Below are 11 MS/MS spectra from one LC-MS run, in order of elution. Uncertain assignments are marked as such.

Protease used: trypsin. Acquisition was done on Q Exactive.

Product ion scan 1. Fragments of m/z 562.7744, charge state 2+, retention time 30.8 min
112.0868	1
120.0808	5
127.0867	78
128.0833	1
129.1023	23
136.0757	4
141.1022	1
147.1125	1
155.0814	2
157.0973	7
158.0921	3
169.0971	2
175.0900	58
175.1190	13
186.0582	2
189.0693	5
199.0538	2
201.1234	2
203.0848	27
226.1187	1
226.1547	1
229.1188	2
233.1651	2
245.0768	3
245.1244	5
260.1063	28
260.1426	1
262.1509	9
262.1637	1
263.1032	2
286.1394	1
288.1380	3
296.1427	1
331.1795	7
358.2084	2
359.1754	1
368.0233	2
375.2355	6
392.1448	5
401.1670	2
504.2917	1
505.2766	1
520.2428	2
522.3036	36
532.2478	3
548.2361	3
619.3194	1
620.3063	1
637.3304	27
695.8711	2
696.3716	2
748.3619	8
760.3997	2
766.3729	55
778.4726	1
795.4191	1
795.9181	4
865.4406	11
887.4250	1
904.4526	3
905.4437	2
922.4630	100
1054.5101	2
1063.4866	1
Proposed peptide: AMGVEDFISR - 99%
Annotated peaks: 112.0868 imm. R-NH3, 120.0808 imm. F, 129.1023 internal-GV-CO, 157.0973 internal-GV, 158.0921 y1-NH3, 175.0900 a2, 175.1190 y1, 189.0693 internal-MG, 201.1234 internal-IS, 203.0848 b2, 229.1188 internal-VE, 245.0768 internal-ED, 245.1244 y2-NH3, 260.1063 b3, 262.1509 y2, 263.1032 internal-DF, 286.1394 internal-GVE, 288.1380 internal-MGV, 331.1795 a4, 358.2084 y3-NH3, 359.1754 b4, 375.2355 y3, 392.1448 internal-EDF, 401.1670 internal-GVED, 504.2917 y4-H2O, 505.2766 y4-NH3, 522.3036 y4, 619.3194 y5-H2O, 620.3063 y5-NH3, 637.3304 y5, 748.3619 y6-H2O, 766.3729 y6, 865.4406 y7, 904.4526 y8-H2O, 905.4437 y8-NH3, 922.4630 y8

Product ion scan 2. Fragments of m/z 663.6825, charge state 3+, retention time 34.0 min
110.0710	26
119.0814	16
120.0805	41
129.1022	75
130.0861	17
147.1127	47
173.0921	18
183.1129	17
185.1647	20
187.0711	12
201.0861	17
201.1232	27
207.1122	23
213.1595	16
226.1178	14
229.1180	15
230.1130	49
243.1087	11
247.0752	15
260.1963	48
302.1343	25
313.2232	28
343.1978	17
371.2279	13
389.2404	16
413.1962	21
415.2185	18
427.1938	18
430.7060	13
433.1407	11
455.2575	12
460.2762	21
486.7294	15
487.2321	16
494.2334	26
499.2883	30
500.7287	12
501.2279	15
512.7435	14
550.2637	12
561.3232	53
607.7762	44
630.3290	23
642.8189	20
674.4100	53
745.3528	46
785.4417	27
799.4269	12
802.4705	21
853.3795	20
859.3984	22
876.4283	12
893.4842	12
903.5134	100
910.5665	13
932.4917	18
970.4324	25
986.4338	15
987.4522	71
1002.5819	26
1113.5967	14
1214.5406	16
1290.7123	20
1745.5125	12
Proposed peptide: KAIGEMDNQVTQLTAELK - 99%
Annotated peaks: 129.1022 y1-H2O, 130.0861 y1-NH3, 147.1127 y1, 173.0921 internal-TA, 183.1129 b2-NH3, 187.0711 internal-GE, 201.0861 internal-AE, 201.1232 internal-VT, 230.1130 internal-TQ, 243.1087 internal-NQ, 247.0752 internal-MD, 260.1963 y2, 302.1343 internal-TAE, 313.2232 b3, 343.1978 internal-TQL, 371.2279 y3-H2O, 389.2404 y3, 415.2185 internal-LTAE, 433.1407 internal-GEMD, 460.2762 y4, 494.2334 b9²⁺, 499.2883 b5, 561.3232 y5, 630.3290 b6, 674.4100 y6, 745.3528 b7, 785.4417 y7-NH3, 802.4705 y7, 859.3984 b8, 903.5134 y8, 970.4324 b9-NH3, 987.4522 b9, 1002.5819 y9

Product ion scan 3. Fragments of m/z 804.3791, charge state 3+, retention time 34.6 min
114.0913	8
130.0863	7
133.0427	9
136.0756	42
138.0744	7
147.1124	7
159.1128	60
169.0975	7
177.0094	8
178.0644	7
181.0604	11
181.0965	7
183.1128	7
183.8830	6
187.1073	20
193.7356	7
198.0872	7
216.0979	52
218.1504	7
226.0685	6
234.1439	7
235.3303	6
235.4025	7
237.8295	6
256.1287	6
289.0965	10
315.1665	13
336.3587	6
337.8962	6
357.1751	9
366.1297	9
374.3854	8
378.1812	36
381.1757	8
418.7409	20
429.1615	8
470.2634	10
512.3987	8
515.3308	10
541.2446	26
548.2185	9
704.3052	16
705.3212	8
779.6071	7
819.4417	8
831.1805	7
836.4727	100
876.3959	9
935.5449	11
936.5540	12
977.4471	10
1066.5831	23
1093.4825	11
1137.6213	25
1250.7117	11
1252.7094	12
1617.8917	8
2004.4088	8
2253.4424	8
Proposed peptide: SQVSLSLSSVTTEDTATYYC(cam)AK - 90% or SVDDYQEC(cam)YLAMVPSHAVVAR at M+1 - 5%
Annotated peaks (top candidate): 130.0863 y1-NH3, 133.0427 imm. C(cam), 136.0756 imm. Y, 147.1124 y1, 198.0872 b2-H2O, 216.0979 b2, 218.1504 y2, 315.1665 b3, 378.1812 y3, 541.2446 y4, 704.3052 y5, 876.3959 y7, 977.4471 y8
Probable second peptide in the scan: SVDNYQEC(cam)YLAMVPSHAVVAR (3+), giving 187.1073 b2, 515.3308 y5, 836.4727 y8, 935.5449 y9, 1066.5831 y10, 1137.6213 y11, 1250.7117 y12

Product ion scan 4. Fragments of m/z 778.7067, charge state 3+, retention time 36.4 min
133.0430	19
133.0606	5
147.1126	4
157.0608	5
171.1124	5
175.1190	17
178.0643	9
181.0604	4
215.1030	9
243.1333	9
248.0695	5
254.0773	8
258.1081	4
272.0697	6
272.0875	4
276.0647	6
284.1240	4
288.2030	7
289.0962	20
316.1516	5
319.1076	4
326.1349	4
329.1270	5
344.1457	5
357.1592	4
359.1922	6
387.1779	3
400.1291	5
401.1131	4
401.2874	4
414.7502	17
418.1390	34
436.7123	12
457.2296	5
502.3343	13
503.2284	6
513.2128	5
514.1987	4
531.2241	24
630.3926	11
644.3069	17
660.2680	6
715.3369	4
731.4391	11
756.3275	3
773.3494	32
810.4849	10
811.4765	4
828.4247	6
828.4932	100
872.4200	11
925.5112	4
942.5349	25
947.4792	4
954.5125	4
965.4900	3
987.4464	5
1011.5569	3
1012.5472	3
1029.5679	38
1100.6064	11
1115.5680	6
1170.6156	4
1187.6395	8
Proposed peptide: C(cam)QEILEVDC(cam)SASNPTQTLLR - 99%
Annotated peaks: 133.0430 a1, 175.1190 y1, 215.1030 internal-VD, 243.1333 internal-EI, 248.0695 internal-C(cam)S, 258.1081 internal-QE, 272.0697 b2-NH3, 276.0647 internal-DC(cam), 288.2030 y2, 289.0962 b2, 319.1076 internal-C(cam)SA, 326.1349 internal-EVD-H2O, 344.1457 internal-EVD, 400.1291 b3-H2O, 401.1131 b3-NH3, 401.2874 y3, 414.7502 y7²⁺, 418.1390 b3, 457.2296 internal-LEVD, 502.3343 y4, 503.2284 a4, 513.2128 b4-H2O, 514.1987 b4-NH3, 531.2241 b4, 630.3926 y5, 644.3069 b5, 731.4391 y6, 756.3275 b6-NH3, 773.3494 b6, 810.4849 y7-H2O, 828.4932 y7, 872.4200 b7, 925.5112 y8-NH3, 942.5349 y8, 987.4464 b8, 1011.5569 y9-H2O, 1012.5472 y9-NH3, 1029.5679 y9, 1100.6064 y10, 1170.6156 y11-NH3, 1187.6395 y11

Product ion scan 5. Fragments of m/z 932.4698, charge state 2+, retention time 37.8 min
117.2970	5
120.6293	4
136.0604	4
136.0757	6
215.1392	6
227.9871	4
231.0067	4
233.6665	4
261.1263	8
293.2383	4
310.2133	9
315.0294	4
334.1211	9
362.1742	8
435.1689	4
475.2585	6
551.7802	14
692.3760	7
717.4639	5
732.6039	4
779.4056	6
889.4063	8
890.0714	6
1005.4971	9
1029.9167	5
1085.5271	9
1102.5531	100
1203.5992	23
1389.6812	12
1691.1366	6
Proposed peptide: ITIM(ox)WTPPESPVTGYR - 90%
Annotated peaks: 136.0757 imm. Y, 215.1392 b2, 261.1263 internal-IM(ox), 310.2133 b3-H2O, 334.1211 internal-M(ox)W, 362.1742 internal-TIM(ox), 435.1689 internal-M(ox)WT, 475.2585 b4, 551.7802 y10²⁺, 692.3760 y6, 779.4056 y7, 1005.4971 y9, 1085.5271 b9, 1102.5531 y10, 1203.5992 y11, 1389.6812 y12

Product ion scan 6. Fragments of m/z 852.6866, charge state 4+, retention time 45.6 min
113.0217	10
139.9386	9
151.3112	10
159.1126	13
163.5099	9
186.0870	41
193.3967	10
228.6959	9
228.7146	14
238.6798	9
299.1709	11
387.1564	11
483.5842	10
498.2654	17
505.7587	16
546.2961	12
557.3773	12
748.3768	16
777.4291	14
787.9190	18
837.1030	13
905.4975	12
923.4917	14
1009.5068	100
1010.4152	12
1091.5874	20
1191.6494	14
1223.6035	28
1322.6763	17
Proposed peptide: ANLGPQLTQVSVLQYGSNTNVDVPWDIHVDK - 60% or other - 40%
Annotated peaks: 186.0870 b2, 299.1709 b3, 498.2654 y4, 748.3768 internal-PWDIHV, 777.4291 b8-H2O, 923.4917 b9, 1009.5068 y8, 1091.5874 b11-H2O, 1223.6035 y10, 1322.6763 y11

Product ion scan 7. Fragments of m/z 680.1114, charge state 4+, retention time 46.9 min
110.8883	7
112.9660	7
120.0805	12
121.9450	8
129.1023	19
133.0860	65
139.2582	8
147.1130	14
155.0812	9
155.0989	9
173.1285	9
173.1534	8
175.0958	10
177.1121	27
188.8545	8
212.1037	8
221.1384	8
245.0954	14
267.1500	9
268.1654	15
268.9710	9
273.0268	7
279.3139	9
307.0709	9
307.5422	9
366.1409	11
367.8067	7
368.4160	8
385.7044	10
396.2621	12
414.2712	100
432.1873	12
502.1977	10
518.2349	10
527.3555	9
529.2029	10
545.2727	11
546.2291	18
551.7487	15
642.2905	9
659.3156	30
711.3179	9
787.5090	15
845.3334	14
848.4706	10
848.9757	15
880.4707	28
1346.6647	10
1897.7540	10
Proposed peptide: NPNGYLVSIPM(ox)QELDDKFIIPGLK - 90%
Annotated peaks: 120.0805 imm. F, 129.1023 y1-H2O, 147.1130 y1, 212.1037 b2, 268.1654 internal-IPG, 366.1409 b4-NH3, 396.2621 y4-H2O, 414.2712 y4, 432.1873 internal-PNGY, 502.1977 internal-PM(ox)QE, 518.2349 a5, 527.3555 y5, 529.2029 b5-NH3, 545.2727 internal-PNGYL, 546.2291 b5, 642.2905 b6-NH3, 659.3156 b6, 787.5090 y7, 848.4706 y15-CH4SO²⁺, 848.9757 y15-CH4SO²⁺ M+1, 880.4707 y15²⁺

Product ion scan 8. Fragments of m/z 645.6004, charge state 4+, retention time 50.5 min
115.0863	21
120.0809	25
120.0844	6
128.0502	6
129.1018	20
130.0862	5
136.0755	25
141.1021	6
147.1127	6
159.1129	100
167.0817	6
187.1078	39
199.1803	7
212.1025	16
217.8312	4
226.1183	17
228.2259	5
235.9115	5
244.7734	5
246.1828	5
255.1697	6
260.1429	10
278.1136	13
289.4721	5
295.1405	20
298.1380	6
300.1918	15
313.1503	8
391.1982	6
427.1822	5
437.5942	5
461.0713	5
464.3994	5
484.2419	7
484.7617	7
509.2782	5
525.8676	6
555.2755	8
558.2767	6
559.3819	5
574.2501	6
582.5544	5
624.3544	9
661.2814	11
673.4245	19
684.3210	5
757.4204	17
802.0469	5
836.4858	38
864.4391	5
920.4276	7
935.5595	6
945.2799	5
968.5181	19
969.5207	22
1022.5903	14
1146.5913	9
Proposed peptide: SVLLMKPEAEFSPQSVYNLLSVK - 90%
Annotated peaks: 120.0809 imm. F, 129.1018 y1-H2O, 130.0862 y1-NH3, 136.0755 imm. Y, 147.1127 y1, 159.1129 a2, 187.1078 b2, 226.1183 internal-PQ, 246.1828 y2, 260.1429 internal-MK, 278.1136 internal-YN, 295.1405 internal-SPQ-H2O, 298.1380 internal-PEA, 300.1918 b3, 313.1503 internal-SPQ, 391.1982 internal-YNL, 427.1822 internal-PEAE, 559.3819 y5, 574.2501 internal-PEAEF, 624.3544 y11²⁺, 661.2814 internal-PEAEFS, 673.4245 y6, 836.4858 y7, 935.5595 y8, 1022.5903 y9
Probable second peptide in the scan: APSAEVEMTAYVILAHVTAQPAPNPEDLKR (5+), giving 555.2755 b6, 684.3210 b7, 757.4204 y6, 968.5181 y8

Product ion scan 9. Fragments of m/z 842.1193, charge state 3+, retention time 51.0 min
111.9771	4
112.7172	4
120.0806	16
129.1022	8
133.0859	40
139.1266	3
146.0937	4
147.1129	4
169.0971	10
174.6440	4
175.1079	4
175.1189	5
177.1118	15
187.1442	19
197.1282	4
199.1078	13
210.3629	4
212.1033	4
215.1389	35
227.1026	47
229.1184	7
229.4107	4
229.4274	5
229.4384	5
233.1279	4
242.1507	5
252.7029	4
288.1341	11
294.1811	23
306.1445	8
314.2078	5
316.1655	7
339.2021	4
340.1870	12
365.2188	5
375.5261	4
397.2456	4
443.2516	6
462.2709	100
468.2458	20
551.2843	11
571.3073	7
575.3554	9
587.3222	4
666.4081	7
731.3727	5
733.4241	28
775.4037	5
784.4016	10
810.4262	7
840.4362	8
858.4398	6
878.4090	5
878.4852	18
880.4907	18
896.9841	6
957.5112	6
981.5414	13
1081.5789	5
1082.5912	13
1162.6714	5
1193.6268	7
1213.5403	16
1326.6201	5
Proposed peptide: TLVEQGFTVPEIQTTFGTIPAFK - 99%
Annotated peaks: 120.0806 imm. F, 129.1022 y1-H2O, 147.1129 y1, 169.0971 internal-PA, 187.1442 a2, 197.1282 b2-H2O, 199.1078 internal-PE-CO, 215.1389 b2, 227.1026 internal-PE, 229.1184 internal-VE, 242.1507 internal-IQ, 288.1341 internal-GFT-H2O, 294.1811 y2, 306.1445 internal-GFT, 314.2078 b3, 316.1655 internal-PAF, 340.1870 internal-PEI, 365.2188 y3, 443.2516 b4, 462.2709 y4, 468.2458 internal-PEIQ, 571.3073 b5, 575.3554 y5, 733.4241 y7, 775.4037 b7, 858.4398 b8-H2O, 880.4907 y8, 957.5112 b9-H2O, 981.5414 y9, 1082.5912 y10, 1193.6268 y11-NH3

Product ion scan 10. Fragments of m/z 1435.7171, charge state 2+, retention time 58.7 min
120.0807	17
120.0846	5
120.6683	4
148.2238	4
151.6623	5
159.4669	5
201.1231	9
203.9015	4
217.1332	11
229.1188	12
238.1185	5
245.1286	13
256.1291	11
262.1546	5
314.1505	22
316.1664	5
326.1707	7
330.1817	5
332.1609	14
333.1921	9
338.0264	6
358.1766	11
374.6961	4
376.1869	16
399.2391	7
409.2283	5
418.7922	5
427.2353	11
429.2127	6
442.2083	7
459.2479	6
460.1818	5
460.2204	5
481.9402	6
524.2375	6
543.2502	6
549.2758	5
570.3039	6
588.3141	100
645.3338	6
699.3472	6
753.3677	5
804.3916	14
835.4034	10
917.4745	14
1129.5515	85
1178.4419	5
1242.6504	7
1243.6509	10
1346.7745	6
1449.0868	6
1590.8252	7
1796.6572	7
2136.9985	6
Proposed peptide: EVFAPFSIFQDSFLIPDISEPGTWK - 90%
Annotated peaks: 120.0807 imm. F, 201.1231 a2, 217.1332 internal-PF-CO, 229.1188 b2, 238.1185 internal-PGT-H2O, 245.1286 internal-PF, 256.1291 internal-PGT, 314.1505 internal-PFS-H2O, 316.1664 y2-NH3, 326.1707 internal-IPD, 332.1609 internal-PFS, 333.1921 y2, 358.1766 b3-H2O, 376.1869 b3, 429.2127 b4-H2O, 442.2083 internal-PGTW, 570.3039 y5-H2O, 588.3141 y5, 699.3472 y6-H2O, 804.3916 y7, 917.4745 y8, 1129.5515 y10

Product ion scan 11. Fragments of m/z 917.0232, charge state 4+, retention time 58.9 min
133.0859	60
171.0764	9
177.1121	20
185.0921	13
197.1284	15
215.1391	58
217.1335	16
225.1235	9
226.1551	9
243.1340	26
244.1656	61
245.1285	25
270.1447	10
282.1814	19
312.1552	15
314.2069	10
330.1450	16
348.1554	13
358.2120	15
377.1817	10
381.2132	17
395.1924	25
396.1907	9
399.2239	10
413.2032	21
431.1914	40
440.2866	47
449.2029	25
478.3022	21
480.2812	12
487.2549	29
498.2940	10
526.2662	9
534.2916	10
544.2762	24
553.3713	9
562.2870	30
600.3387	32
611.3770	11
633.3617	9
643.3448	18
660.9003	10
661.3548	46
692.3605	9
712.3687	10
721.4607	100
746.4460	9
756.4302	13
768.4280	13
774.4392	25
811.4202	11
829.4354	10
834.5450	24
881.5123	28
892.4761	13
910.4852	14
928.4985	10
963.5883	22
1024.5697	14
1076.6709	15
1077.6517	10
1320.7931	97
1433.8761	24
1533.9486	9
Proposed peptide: EISTPSITVLGSSISVPSYTLVLPFLELPALPVPK - 90%
Annotated peaks: 185.0921 internal-PS, 197.1284 internal-VP, 215.1391 a2, 217.1335 internal-PF-CO, 225.1235 b2-H2O, 226.1551 y2-H2O, 243.1340 b2, 244.1656 y2, 245.1285 internal-PF, 282.1814 internal-LPA, 312.1552 b3-H2O, 314.2069 internal-ITV, 330.1450 internal-PSY-H2O, 348.1554 internal-PSY, 358.2120 internal-LPF, 399.2239 internal-ISTP, 413.2032 b4-H2O, 440.2866 y4, 449.2029 internal-PSYT, 478.3022 internal-PALPV, 487.2549 internal-PFLE, 498.2940 internal-PSITV, 553.3713 y5, 562.2870 internal-PSYTL, 600.3387 internal-PFLEL, 611.3770 internal-PSITVL, 660.9003 y12²⁺, 661.3548 internal-PSYTLV, 721.4607 y7, 811.4202 b8-H2O, 829.4354 b8, 834.5450 y8, 910.4852 b9-H2O, 928.4985 b9, 963.5883 y9, 1076.6709 y10, 1320.7931 y12, 1433.8761 y13